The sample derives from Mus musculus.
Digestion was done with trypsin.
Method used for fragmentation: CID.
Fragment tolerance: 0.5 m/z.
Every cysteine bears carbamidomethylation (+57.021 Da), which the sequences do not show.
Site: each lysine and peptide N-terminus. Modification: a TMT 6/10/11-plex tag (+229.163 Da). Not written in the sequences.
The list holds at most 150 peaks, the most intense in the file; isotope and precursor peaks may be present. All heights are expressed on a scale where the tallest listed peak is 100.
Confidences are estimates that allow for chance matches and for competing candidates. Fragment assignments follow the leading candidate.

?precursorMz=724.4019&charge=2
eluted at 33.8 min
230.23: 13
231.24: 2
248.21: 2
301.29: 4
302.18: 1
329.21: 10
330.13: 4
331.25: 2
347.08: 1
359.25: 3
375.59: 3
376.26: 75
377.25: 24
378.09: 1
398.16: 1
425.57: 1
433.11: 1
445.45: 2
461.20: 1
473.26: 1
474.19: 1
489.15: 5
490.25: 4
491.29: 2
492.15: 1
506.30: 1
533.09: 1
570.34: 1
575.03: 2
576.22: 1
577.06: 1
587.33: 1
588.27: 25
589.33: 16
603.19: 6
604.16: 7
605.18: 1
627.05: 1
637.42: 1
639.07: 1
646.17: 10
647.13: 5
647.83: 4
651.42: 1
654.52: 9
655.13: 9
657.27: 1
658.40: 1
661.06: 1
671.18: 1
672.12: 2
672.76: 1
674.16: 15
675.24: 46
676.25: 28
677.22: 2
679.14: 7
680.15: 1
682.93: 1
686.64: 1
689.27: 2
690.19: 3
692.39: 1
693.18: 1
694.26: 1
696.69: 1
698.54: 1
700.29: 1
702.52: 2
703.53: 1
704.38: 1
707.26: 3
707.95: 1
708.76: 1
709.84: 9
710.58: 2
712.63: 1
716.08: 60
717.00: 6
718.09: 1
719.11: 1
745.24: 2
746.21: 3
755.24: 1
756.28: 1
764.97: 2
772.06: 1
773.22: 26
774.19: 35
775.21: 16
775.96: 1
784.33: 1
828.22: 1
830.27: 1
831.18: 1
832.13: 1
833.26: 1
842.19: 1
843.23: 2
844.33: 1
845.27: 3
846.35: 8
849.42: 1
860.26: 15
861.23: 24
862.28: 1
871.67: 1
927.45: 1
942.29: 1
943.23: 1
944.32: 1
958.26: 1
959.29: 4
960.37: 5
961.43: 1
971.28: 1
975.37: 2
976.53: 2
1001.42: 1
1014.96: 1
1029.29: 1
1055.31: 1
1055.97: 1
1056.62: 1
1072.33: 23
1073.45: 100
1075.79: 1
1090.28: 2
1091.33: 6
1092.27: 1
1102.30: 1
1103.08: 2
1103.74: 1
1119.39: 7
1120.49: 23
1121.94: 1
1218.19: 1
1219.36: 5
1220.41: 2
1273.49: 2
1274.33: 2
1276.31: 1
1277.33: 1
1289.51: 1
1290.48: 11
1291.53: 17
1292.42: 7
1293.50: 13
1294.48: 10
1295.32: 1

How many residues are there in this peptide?
9 amino acid residues.

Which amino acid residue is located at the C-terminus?
Residue: lysine (K).

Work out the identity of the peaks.
y1 at 376.26 | y3 at 588.27 | y4 at 675.24 | y5 at 774.19 | y6 at 845.27 | y7 at 959.29 | y8 at 1119.39 | b2 at 489.15 | b3 at 603.19 | b4 at 674.16 | b5 at 773.22 | b6 at 860.26 | b8 at 1072.33 | b6-NH3 at 843.23 | a4 at 646.17 | b1 or y4-H2O++ at 329.21 | prec-NH3++ at 716.08 | y1 isotope at 377.25 | y5 isotope at 775.21 | b6-NH3 isotope at 844.33

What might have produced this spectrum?
1) VCNAVSPDK | firm, 99%

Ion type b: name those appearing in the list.
b2, b3, b4, b5, b6 and b8.

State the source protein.
Bifunctional methylenetetrahydrofolate dehydrogenase/cyclohydrolase, mitochondrial (Mthfd2, P18155), residues 144 to 152.